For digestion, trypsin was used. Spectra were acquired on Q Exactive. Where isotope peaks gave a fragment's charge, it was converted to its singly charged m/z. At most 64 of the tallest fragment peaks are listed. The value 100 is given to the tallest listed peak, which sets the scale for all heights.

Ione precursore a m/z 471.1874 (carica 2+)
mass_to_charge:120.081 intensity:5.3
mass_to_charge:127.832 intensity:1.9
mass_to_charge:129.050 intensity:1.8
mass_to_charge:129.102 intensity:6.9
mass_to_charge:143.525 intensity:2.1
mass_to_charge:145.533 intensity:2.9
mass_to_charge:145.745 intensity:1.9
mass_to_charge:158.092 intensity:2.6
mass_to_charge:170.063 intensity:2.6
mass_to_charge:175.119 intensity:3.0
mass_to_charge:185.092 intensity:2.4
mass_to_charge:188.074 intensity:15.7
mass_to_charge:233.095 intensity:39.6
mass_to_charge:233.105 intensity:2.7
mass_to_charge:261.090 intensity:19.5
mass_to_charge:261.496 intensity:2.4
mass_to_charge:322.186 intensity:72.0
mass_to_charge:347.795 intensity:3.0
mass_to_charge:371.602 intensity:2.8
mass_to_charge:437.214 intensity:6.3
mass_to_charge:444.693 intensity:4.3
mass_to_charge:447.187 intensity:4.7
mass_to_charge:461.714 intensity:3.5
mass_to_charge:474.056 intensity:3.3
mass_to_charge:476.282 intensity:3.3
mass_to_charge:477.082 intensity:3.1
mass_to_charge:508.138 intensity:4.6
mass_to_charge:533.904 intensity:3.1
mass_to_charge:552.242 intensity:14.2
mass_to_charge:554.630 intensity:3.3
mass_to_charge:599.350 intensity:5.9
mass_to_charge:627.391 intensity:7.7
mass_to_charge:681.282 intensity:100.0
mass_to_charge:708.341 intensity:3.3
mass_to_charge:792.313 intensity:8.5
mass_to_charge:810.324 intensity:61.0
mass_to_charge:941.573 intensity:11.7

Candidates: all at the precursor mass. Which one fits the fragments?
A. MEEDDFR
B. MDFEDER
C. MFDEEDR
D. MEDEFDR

Choice A (MEEDDFR). Matched b and y fragment ions: 7 for A, 2 for B, 2 for C and 5 for D.

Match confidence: very high, 99%
Ion assignments:
  175.119 y1
  322.186 y2
  437.214 y3
  552.242 y4
  681.282 y5
  810.324 y6
  261.090 b2
  158.092 y1-17
  792.313 y6-18
  233.095 a2
  120.081 imm. F